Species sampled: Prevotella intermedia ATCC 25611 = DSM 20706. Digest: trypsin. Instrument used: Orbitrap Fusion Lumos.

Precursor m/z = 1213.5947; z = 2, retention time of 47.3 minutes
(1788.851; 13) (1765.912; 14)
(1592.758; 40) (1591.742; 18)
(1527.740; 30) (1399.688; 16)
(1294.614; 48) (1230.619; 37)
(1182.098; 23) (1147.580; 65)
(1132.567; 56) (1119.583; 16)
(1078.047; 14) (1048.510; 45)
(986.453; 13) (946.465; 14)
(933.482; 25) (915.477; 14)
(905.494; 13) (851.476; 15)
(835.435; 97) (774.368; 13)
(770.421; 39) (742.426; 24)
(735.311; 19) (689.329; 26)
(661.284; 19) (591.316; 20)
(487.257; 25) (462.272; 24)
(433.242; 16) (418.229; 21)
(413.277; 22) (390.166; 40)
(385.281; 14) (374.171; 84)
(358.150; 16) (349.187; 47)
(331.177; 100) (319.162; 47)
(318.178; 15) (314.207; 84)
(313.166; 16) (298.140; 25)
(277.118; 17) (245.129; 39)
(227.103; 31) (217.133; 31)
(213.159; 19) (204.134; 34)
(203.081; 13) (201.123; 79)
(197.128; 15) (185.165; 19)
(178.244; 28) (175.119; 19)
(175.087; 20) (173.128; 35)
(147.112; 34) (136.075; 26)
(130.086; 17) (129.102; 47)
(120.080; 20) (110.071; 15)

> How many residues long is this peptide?
A total of 20 residues.

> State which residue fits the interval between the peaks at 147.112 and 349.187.
Peak-to-peak difference 202.075; matches tryptophan (W) with oxidation, residue mass 202.074.

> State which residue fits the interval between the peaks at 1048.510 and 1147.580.
That is a gap of 99.070, so it matches valine (V) (residue mass 99.068).

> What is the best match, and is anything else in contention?
TVLVYGHYDVM(+15.99)PAEPFELW(+15.99)K (probable, 90%)

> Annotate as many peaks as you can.
331.177: y2-H2O, 835.435: y6, 314.207: b3, 374.171: int. EPF, 201.123: b2, 1147.580: b10, 1132.567: y9, 1294.614: b11, 349.187: y2, 129.102: y1-H2O, 1048.510: b9, 1592.758: y13-CH4SO, 245.129: int. PF, 770.421: b7, 1230.619: b11-CH4SO, 173.128: a2, 147.112: y1, 227.103: int. EP, 217.133: int. PF-CO, 1527.740: b14-CH4SO, 136.075: imm(Y), 689.329: int. PFELW(+15.99), 298.140: int. PAE, 933.482: b8, 487.257: int. PFEL, 742.426: a7, 462.272: y3, 413.277: b4, 591.316: y4, 120.080: imm(F), 185.165: int. VL-CO, 213.159: int. VL, 1591.742: b14, 130.086: y1-NH3, 277.118: int. FE, 1119.583: a10, 433.242: int. LVYG, 358.150: int. YGH, 110.071: imm(H), 915.477: b8-H2O, 385.281: a4, 946.465: y7-H2O, 905.494: a8

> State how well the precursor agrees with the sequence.
Expected m/z 1213.5905; deviation +3.5 ppm.

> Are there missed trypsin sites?
It has none.